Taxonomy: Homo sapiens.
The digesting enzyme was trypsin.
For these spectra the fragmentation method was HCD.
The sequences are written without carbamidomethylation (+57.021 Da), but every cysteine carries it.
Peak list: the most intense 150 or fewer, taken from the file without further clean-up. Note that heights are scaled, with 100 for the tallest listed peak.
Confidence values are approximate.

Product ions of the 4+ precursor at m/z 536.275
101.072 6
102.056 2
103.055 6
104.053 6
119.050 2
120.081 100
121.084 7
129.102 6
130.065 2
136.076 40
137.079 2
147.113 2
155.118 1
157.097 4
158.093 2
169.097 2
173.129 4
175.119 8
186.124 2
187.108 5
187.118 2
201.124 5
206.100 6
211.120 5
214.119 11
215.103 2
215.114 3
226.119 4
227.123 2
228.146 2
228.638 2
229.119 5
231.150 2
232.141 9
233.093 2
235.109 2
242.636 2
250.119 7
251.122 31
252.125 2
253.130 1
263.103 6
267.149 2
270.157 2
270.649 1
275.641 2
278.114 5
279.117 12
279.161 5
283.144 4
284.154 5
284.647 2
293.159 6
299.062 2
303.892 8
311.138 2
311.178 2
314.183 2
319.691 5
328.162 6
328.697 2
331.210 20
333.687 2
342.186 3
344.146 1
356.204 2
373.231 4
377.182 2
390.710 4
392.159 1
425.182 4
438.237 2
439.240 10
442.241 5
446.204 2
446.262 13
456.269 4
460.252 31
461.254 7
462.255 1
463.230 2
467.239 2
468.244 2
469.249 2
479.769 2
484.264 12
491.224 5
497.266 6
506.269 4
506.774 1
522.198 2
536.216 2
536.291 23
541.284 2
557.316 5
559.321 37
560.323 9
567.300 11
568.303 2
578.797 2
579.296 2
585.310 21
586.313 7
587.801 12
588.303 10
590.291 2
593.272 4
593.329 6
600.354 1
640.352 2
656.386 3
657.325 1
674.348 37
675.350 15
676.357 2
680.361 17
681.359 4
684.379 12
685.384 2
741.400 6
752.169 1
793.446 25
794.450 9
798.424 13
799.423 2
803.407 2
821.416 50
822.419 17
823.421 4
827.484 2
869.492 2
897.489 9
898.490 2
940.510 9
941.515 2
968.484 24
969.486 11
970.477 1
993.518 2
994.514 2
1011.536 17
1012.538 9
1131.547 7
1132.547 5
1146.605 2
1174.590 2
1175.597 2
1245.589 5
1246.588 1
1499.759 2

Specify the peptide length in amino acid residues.
19 residues long.

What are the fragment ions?
101.072 is Q immonium | 102.056 is E immonium | 120.081 is F immonium | 121.084 is F immonium isotope | 129.102 is int VG-CO | 136.076 is Y immonium | 137.079 is Y immonium isotope | 157.097 is int VG | 158.093 is y1-NH3 | 173.129 is int TV-CO | 175.119 is y1 | 186.124 is int VN-CO | 187.108 is int DV-CO | 201.124 is int TV | 211.120 is b2-NH3 | 214.119 is int VN | 215.103 is int DV | 215.114 is y2-NH3 | 228.146 is b2 | 229.119 is int VE | 232.141 is y2 | 235.109 is int FD-CO | 242.636 is b4++ | 250.119 is int NY-CO | 263.103 is int FD | 278.114 is int NY | 283.144 is int YF-CO | 284.154 is b5-H2O++ | 284.647 is b5-NH3++ | 293.159 is b5++ | 311.138 is int YF | 314.183 is y3-NH3 | 328.162 is int GGVN | 331.210 is y3 | 333.687 is b6-H2O++ | 344.146 is int DVE | 356.204 is b3 | 377.182 is int VNY | 390.710 is b8-H2O++ | 425.182 is int NYF | 442.241 is y4-H2O | 456.269 is a4 | 460.252 is y4 | 461.254 is y4 isotope | 462.255 is y4 2nd isotope | 467.239 is b4-NH3 | 484.264 is b4 | 497.266 is b10-H2O++ | 506.269 is b10++ | 506.774 is b10++ isotope | 557.316 is a5 | 559.321 is y5 | 560.323 is y5 isotope | 567.300 is b5-H2O | 568.303 is b5-H2O isotope | 578.797 is b11-H2O++ | 579.296 is b11-H2O++ isotope | 585.310 is b5 | 586.313 is b5 isotope | 587.801 is b11++ | 588.303 is b11++ isotope | 656.386 is a6 | 657.325 is y6-NH3 | 674.348 is y6 | 675.350 is y6 isotope | 676.357 is y6 2nd isotope | 684.379 is b6 | 685.384 is b6 isotope | 741.400 is b7 | 798.424 is b8 | 799.423 is b8 isotope | 803.407 is y7-H2O | 821.416 is y7 | 822.419 is y7 isotope | 823.421 is y7 2nd isotope | 869.492 is a9 | 897.489 is b9 | 898.490 is b9 isotope | 968.484 is y8 | 969.486 is y8 isotope | 993.518 is b10-H2O | 994.514 is b10-H2O isotope | 1011.536 is b10 | 1012.538 is b10 isotope | 1131.547 is y9 | 1132.547 is y9 isotope | 1146.605 is a11 | 1174.590 is b11 | 1175.597 is b11 isotope | 1245.589 is y10 | 1246.588 is y10 isotope

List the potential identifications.
ARQQTVGGVNYFFDVEVGR
Confidence: 99%